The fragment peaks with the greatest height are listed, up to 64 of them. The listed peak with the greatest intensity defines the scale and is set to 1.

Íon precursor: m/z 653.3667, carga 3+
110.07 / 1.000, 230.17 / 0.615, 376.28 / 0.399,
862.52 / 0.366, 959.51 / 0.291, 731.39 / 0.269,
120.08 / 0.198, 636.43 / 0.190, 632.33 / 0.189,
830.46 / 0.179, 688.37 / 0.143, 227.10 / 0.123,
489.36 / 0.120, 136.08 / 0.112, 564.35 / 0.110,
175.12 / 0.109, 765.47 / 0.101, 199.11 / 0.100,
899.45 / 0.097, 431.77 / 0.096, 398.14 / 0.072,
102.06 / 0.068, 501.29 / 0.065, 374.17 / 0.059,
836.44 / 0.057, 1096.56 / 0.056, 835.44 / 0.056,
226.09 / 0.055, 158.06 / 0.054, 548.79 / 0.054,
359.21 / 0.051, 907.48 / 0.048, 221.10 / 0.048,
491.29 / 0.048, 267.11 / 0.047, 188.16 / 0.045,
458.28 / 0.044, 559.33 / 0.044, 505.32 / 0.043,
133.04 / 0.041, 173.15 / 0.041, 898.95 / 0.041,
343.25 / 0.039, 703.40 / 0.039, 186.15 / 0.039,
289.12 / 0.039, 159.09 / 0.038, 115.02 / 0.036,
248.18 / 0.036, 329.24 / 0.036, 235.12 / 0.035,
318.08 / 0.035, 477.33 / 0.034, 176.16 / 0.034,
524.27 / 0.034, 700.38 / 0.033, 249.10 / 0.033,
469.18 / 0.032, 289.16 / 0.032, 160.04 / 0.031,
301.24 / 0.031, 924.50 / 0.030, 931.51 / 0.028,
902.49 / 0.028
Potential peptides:
#1 [TMT6plex]-PSSMVVEHPEFLK[TMT6plex], 99%
Precursor mass error: +1.7 ppm
Intensity explained: 71%
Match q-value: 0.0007
Protein match: Gelsolin (GSN, A0A8I3P0N3)
Protein's organism: Canis lupus
Observed mass: 1957.078 Da
Cleavage: one end was not made by the enzyme
Assignments:
110.07 / 1.000 <imm. H>, 230.17 / 0.615 <cleaved tag>, 376.28 / 0.399 <y1+>,
862.52 / 0.366 <y5+>, 959.51 / 0.291 <b7+>, 731.39 / 0.269 <b5+>,
120.08 / 0.198 <imm. F>, 636.43 / 0.190 <y3+>, 632.33 / 0.189 <b4+>,
830.46 / 0.179 <b6+>, 688.37 / 0.143 <n/a>, 227.10 / 0.123 <int. PE>,
489.36 / 0.120 <y2+>, 136.08 / 0.112 <n/a>, 564.35 / 0.110 <n/a>,
175.12 / 0.109 <n/a>, 765.47 / 0.101 <y4+>, 199.11 / 0.100 <int. PE-CO>,
899.45 / 0.097 <n/a>, 431.77 / 0.096 <y5++>, 398.14 / 0.072 <n/a>,
102.06 / 0.068 <imm. E>, 501.29 / 0.065 <b3+>, 374.17 / 0.059 <int. PEF>,
836.44 / 0.057 <n/a>, 1096.56 / 0.056 <b8+>, 835.44 / 0.056 <n/a>,
226.09 / 0.055 <n/a>, 158.06 / 0.054 <n/a>, 548.79 / 0.054 <b8++>,
359.21 / 0.051 <n/a>, 907.48 / 0.048 <n/a>, 221.10 / 0.048 <n/a>,
491.29 / 0.048 <y6-H2O++>, 267.11 / 0.047 <int. EH>, 188.16 / 0.045 <n/a>,
458.28 / 0.044 <n/a>, 559.33 / 0.044 <n/a>, 505.32 / 0.043 <n/a>,
133.04 / 0.041 <n/a>, 173.15 / 0.041 <n/a>, 898.95 / 0.041 <n/a>,
343.25 / 0.039 <n/a>, 703.40 / 0.039 <a5+>, 186.15 / 0.039 <n/a>,
289.12 / 0.039 <n/a>, 159.09 / 0.038 <n/a>, 115.02 / 0.036 <n/a>,
248.18 / 0.036 <n/a>, 329.24 / 0.036 <n/a>, 235.12 / 0.035 <int. HP>,
318.08 / 0.035 <n/a>, 477.33 / 0.034 <n/a>, 176.16 / 0.034 <n/a>,
524.27 / 0.034 <n/a>, 700.38 / 0.033 <n/a>, 249.10 / 0.033 <int. EH-H2O>,
469.18 / 0.032 <n/a>, 289.16 / 0.032 <n/a>, 160.04 / 0.031 <n/a>,
301.24 / 0.031 <n/a>, 924.50 / 0.030 <n/a>, 931.51 / 0.028 <a7+>,
902.49 / 0.028 <n/a>

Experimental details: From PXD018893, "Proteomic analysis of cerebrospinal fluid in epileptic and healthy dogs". The sample originates from Canis lupus familiaris. Sample conditions: material: cerebrospinal fluid. The peptides result from digestion with trypsin. Data were collected on Q Exactive Plus.